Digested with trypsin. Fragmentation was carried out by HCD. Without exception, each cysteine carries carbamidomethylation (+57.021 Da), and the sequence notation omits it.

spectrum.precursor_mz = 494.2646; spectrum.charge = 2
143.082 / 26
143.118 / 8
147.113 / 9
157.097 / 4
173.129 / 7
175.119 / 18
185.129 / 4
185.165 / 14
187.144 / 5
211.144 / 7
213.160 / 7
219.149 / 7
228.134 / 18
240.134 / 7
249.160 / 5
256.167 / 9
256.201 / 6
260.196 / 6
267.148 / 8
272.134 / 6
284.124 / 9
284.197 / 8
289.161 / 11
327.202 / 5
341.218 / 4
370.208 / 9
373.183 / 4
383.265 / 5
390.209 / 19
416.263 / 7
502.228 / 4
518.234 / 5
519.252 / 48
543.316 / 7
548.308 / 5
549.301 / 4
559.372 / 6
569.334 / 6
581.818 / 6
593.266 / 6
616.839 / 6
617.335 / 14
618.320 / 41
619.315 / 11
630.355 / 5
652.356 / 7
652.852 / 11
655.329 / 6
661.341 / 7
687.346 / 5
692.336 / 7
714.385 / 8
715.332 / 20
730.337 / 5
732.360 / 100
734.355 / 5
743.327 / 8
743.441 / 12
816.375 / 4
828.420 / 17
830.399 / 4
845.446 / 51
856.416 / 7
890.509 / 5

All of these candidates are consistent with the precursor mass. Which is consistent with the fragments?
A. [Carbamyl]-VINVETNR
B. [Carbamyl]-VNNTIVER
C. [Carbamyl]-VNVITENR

A.

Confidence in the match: 99%
Ions assigned: 175.12 -> y1; 289.16 -> y2; 390.21 -> y3; 519.25 -> y4; 618.32 -> y5; 732.36 -> y6; 845.45 -> y7; 143.08 -> b1; 256.17 -> b2; 370.21 -> b3; 272.13 -> y2-NH3; 373.18 -> y3-NH3; 502.23 -> y4-NH3; 715.33 -> y6-NH3; 828.42 -> y7-NH3; 228.13 -> internal IN; 327.20 -> internal INV